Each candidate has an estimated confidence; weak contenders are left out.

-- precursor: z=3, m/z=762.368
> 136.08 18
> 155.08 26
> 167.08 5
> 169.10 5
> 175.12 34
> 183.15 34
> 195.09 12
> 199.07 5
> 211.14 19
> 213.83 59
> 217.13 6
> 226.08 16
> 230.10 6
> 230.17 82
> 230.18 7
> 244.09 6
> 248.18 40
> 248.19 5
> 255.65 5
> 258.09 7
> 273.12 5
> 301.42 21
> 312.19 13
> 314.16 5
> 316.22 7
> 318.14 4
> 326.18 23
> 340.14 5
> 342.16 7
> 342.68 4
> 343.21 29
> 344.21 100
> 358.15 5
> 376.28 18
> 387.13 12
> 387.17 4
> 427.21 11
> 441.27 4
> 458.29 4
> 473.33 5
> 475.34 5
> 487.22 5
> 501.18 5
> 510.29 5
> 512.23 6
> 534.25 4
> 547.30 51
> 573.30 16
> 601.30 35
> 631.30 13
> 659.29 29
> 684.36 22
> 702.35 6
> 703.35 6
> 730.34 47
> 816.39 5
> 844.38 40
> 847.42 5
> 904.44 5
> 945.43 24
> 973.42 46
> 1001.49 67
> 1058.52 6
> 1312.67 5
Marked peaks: y1 (175.12) | y3 (343.21) | y5 (547.30) | y6 (684.36) | y6++ (342.68) | y7 (847.42) | y8 (904.44) | y9 (1001.49) | y12 (1312.67) | b1 (344.21) | b2 (441.27) | b3 (601.30) | b4 (730.34) | b5 (844.38) | b6 (973.42) | y3-NH3 (326.18) | a1 (316.22) | a3 (573.30) | a4 (702.35) | a5 (816.39) | a6 (945.43) | internal PG (155.08) | internal PA (169.10) | internal PL-CO (183.15) | internal HG (195.09) | internal PL (211.14) | internal EN-H2O (226.08) | internal PC(+57.02)-CO (230.10) | internal EN (244.09) | internal PC(+57.02) (258.09) | internal PLT (312.19) | internal PGY (318.14) | internal HGF (342.16) | internal GYH (358.15) | internal PC(+57.02)E (387.13) | internal PC(+57.02)EN (501.18) | internal PGYHG (512.23) | internal PGYHGF (659.29) | imm. Y (136.08) | tag ion (230.17)
Possible identities:
1. (+229.16)-NPC(+57.02)ENEPLTPGYHGFPAR: very strong, 99%
Modifications: a TMT 6/10/11-plex tag on the N-terminus and carbamidomethylation on C3
Elemental formula: C98[13C]4H150N27[15N]O30S
Calculated monoisotopic mass: 2284.0898 Da
Backbone bonds with an ion: 13 of 17
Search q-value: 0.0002
Protein's organism: Mus musculus
Neutral mass: 2284.082 Da

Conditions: The specimen is from Mus musculus. Experimental condition: run type: fraction series; material: hippocampus; time: 12 months of age; extract: RIPA-insoluble fraction (8 M urea, 2% SDS); tmt mix: wild type and N40K transgenic; fraction: 33. Enzyme used for proteolysis: trypsin. Run on Q Exactive HF, fragmented with HCD.